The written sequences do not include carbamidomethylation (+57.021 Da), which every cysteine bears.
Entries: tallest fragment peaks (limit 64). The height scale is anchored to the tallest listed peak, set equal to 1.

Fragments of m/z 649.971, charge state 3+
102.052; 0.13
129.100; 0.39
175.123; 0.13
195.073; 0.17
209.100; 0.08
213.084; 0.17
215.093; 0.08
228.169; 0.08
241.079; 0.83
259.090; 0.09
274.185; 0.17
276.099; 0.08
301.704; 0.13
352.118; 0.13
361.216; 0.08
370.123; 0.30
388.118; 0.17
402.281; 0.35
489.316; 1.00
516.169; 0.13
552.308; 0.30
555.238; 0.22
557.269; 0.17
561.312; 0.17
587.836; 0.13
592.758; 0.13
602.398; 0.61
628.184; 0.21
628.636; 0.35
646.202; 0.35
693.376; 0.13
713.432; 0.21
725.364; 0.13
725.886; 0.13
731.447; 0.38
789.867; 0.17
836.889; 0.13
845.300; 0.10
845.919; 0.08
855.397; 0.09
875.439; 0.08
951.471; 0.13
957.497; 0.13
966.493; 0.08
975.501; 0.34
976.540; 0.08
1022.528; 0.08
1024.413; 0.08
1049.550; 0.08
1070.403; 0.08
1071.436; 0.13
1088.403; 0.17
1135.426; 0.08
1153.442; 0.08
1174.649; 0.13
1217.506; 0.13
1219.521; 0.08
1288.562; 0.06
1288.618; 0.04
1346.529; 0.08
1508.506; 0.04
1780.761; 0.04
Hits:
1) [-17.0265]-QEEEM[+15.9949]QAKDEELSKVR | high
PTMs: cyclisation to pyroglutamate on the N-terminus and oxidation on M5
Formula: C79H130N22O33S
Calculated mass: 1946.8891 Da
Intensity explained: 64%
Backbone bonds with an ion: 13 of 15
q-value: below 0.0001
Residues the ladder does not order: Q1-E2, V15-R16
Ions assigned: 274.185 y2; 402.281 y3; 489.316 y4; 602.398 y5; 301.704 y5++; 731.447 y6; 975.501 y8; 552.308 y9++; 1174.649 y10; 587.836 y10++; 725.364 y12++; 241.079 b2; 370.123 b3; 646.202 b5; 845.300 b7; 1088.403 b9; 1346.529 b11; 713.432 y6-H2O; 957.497 y8-H2O; 693.376 y12-CH4SO++; 352.118 b3-H2O; 628.184 b5-H2O; 1070.403 b9-H2O; 213.084 a2; 628.636 parent-CH4SO+++; 228.169 int KV; 259.090 int EE; 276.099 int M[+15.9949]Q

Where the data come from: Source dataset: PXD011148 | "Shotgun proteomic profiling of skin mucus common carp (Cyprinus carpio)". The sample originates from Cyprinus carpio. Sample details: material: skin mucus; treatment: Ichthyophthirius multifiliis exposure by cohabitation; time: 1 day post-exposure; group: exposed 1 day. The protease used was trypsin. MS instrument: TripleTOF 5600.